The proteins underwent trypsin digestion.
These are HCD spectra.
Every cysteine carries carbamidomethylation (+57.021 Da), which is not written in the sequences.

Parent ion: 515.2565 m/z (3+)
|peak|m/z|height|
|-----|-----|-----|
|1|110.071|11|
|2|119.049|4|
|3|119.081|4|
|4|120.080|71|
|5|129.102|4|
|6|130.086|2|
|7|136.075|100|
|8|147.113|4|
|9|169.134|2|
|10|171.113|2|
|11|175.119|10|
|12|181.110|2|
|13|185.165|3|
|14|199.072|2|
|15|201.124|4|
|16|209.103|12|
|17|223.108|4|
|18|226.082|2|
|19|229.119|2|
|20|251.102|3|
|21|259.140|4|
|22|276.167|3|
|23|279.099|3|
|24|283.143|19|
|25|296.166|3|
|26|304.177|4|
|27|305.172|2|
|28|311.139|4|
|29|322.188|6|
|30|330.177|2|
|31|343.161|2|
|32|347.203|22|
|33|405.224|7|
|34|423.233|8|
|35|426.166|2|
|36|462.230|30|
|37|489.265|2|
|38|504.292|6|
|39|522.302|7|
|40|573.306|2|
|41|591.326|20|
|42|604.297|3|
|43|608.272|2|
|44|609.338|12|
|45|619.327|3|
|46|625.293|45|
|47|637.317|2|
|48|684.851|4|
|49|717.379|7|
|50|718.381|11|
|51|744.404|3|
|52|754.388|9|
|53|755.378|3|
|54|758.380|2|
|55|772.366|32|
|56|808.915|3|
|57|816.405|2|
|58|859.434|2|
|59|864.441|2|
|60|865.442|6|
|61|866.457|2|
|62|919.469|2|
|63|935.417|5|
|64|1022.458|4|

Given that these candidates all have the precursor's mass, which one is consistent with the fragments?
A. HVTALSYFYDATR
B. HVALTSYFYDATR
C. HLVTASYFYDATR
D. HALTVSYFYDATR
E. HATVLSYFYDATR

Answer: D (HALTVSYFYDATR). Ion matches (b and y): 12 for A, 12 for B, 12 for C, 15 for D and 13 for E.

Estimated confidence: confident, 99%
Peak labels:
* 110.071 = imm(H)
* 120.080 = imm(F)
* 136.075 = imm(Y)
* 175.119 = y1
* 181.110 = a2
* 201.124 = TV internal
* 209.103 = b2
* 223.108 = y4-17^2
* 251.102 = SY internal
* 259.140 = y2-17
* 276.167 = y2
* 279.099 = YD internal
* 283.143 = YF-28 internal
* 296.166 = b6-18^2
* 304.177 = b3-18
* 305.172 = b6^2
* 311.139 = YF internal
* 322.188 = b3
* 330.177 = y3-17
* 347.203 = y3
* 405.224 = b4-18
* 423.233 = b4
* 426.166 = FYD internal
* 462.230 = y4
* 504.292 = b5-18
* 522.302 = b5
* 591.326 = b6-18
* 608.272 = y5-17
* 609.338 = b6
* 625.293 = y5
* 754.388 = b7-18
* 772.366 = y6
* 919.469 = b8
* 935.417 = y7
* 1022.458 = y8